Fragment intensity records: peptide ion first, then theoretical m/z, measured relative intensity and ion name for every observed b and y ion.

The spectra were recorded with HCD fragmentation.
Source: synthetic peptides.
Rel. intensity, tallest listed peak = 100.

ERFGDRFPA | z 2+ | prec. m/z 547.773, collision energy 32
{483.25, 100} y8^2
{187.11, 85} y2
{381.19, 69} b6^2
{809.39, 67} y7
{490.28, 41} y4
{605.27, 41} b5
{662.33, 32} y6
{454.72, 23} b7^2
{503.25, 22} b8^2
{286.15, 20} b2
{334.18, 14} y3

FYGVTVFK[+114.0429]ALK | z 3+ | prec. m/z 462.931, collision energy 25
{720.44, 100} y5
{573.37, 47} y4
{920.56, 32} y7
{331.23, 25} y3
{819.51, 22} y6
{360.72, 21} y5^2
{147.11, 20} y1
{311.14, 20} b2
{538.83, 19} y9^2
{620.36, 19} y10^2
{460.78, 17} y7^2
{568.28, 16} b5
{260.20, 12} y2
{368.16, 11} b3
{510.32, 8} y8^2
{467.23, 7} b4
{667.34, 6} b6
{410.26, 5} y6^2
{1076.65, 3} y9
{287.19, 2} y4^2
{1019.62, 2} y8

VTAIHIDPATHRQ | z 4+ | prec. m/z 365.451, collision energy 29
{355.19, 100} y6^2
{541.28, 79} y4
{440.24, 48} y3
{709.37, 44} y6
{537.78, 36} y9^2
{358.85, 31} y9^3
{612.32, 29} y5
{220.62, 16} y3^2
{824.40, 16} y7
{271.15, 14} y4^2
{303.18, 13} y2
{594.32, 10} y10^2
{453.91, 9} y12^3
{201.12, 8} b2
{396.55, 8} y10^3
{412.70, 8} y7^2
{469.25, 8} y8^2
{937.48, 8} y8
{306.66, 5} y5^2
{420.23, 5} y11^3
{424.24, 3} b8^2
{629.84, 3} y11^2
{375.71, 1} b7^2

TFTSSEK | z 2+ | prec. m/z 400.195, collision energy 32
{551.27, 100} y5
{147.11, 50} y1
{450.22, 30} y4
{363.19, 26} y3
{698.34, 18} y6
{249.12, 15} b2
{276.16, 14} y2

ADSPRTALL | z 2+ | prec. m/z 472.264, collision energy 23
{812.43, 100} b8
{132.10, 72} y1
{757.46, 52} y7
{699.34, 48} b7
{670.42, 42} y6
{187.07, 33} b2
{406.72, 27} b8^2
{245.19, 22} y2
{379.23, 19} y7^2
{274.10, 14} b3
{350.17, 11} b7^2
{872.48, 10} y8
{335.72, 5} y6^2
{628.30, 3} b6
{436.75, 2} y8^2
{527.26, 2} b5
{573.37, 2} y5

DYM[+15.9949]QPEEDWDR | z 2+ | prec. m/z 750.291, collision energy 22
{946.39, 100} y7
{611.25, 37} y9^2
{426.13, 31} b3
{554.19, 27} b4
{1074.45, 19} y8
{591.25, 7} y4
{476.23, 6} y3
{290.15, 5} y2
{692.78, 5} y10^2
{720.29, 5} y5
{175.12, 4} y1
{279.10, 4} b2
{849.34, 3} y6
{473.70, 2} y7^2
{537.73, 2} y8^2
{909.33, 2} b7
{1221.48, 2} y9
{780.29, 1} b6
{1024.36, 1} b8

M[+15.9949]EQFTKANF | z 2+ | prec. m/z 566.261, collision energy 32
{405.14, 100} b3
{727.38, 93} y6
{277.09, 85} b2
{580.31, 80} y5
{166.09, 70} y1
{479.26, 59} y4
{855.44, 33} y7
{280.13, 30} y2
{852.39, 24} b7
{966.43, 24} b8
{552.21, 22} b4
{653.26, 15} b5
{984.48, 15} y8
{351.17, 13} y3
{426.70, 13} b7^2
{483.72, 11} b8^2

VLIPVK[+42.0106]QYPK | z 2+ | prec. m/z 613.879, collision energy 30
{901.51, 100} y7
{451.26, 83} y7^2
{213.16, 67} b2
{507.80, 19} y8^2
{1014.60, 13} y8
{705.39, 8} y5
{326.24, 6} b3
{804.46, 5} y6
{244.17, 4} y2
{535.29, 3} y4
{407.23, 2} y3

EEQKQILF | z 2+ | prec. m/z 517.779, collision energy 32
{166.09, 100} y1
{756.39, 46} b6
{643.30, 30} b5
{279.17, 27} y2
{515.25, 10} b4
{869.47, 9} b7
{259.09, 5} b2

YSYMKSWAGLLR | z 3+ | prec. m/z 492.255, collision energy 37
{802.46, 100} y7
{458.31, 43} y4
{529.35, 41} y5
{930.55, 37} y8
{715.42, 36} y6
{251.10, 26} b2
{175.12, 22} y1
{1061.59, 14} y9
{465.78, 12} y8^2
{288.20, 9} y2
{401.29, 4} y3
{656.35, 3} y11^2
{414.17, 2} b3
{531.30, 2} y9^2

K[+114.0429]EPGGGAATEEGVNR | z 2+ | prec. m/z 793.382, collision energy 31
{1214.58, 100} y13
{607.79, 66} y13^2
{372.19, 28} b2
{804.38, 7} y7
{875.42, 7} y8
{1060.50, 7} y11
{1117.52, 7} y12
{445.25, 5} y4
{1003.48, 4} y10
{574.29, 3} y5
{703.34, 3} y6
{946.46, 3} y9
{289.16, 2} y2
{526.26, 2} b4
{1343.62, 2} y14
{711.34, 1} b7

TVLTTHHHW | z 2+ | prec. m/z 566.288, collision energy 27
{931.45, 100} y7
{466.23, 95} y7^2
{201.12, 73} b2
{818.37, 59} y6
{464.24, 27} b8^2
{717.32, 27} y5
{342.16, 24} y2
{479.21, 19} y3
{790.42, 18} b7
{616.27, 17} y4
{314.21, 14} b3
{515.76, 13} y8^2
{205.10, 12} y1
{409.69, 12} y6^2
{927.48, 12} b8
{359.16, 5} y5^2
{415.26, 5} b4
{653.36, 5} b6